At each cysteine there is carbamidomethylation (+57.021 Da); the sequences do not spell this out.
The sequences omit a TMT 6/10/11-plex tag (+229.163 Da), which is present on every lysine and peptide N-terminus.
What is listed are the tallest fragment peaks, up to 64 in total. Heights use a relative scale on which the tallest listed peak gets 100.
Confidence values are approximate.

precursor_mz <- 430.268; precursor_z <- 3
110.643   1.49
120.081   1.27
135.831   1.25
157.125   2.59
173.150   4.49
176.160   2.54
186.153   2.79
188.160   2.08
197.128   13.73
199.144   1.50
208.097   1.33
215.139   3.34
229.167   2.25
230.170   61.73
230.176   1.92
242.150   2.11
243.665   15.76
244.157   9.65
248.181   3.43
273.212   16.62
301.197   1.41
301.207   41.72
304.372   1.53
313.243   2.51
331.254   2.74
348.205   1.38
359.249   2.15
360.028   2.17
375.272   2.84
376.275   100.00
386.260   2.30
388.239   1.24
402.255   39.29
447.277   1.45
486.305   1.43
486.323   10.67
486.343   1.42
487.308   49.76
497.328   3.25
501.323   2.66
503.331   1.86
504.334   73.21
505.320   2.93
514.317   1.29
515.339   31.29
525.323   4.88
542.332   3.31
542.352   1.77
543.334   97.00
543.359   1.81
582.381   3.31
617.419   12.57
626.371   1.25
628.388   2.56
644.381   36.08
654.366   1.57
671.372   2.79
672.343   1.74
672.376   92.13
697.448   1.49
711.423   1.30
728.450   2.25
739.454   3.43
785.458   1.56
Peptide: AELELQK
Certainty: weak
Not ruled out: AELEIQK, very weak
These differ only by I and L, which have the same mass.
Matched peaks, taking the likeliest candidate:
- whole tag, 230.170
- internal-LQ, 242.150
- y2-NH3++, 244.157
- a1, 273.212
- b1, 301.207
- y1-NH3, 359.249
- y1, 376.275
- a2, 402.255
- y2-H2O, 486.323
- y2-NH3, 487.308
- y2, 504.334
- a3, 515.339
- b3-H2O, 525.323
- b3, 543.334
- y3, 617.419
- a4, 644.381
- b4-H2O, 654.366
- b4, 672.376
- y4-H2O, 728.450
- b5, 785.458

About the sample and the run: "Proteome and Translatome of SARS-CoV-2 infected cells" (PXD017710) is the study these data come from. This sample is of Homo sapiens origin. Sample details: run type: fraction series; material: cells; fraction: 3. For digestion, trypsin was used. The instrument in this experiment was Q Exactive HF; ions were fragmented by HCD.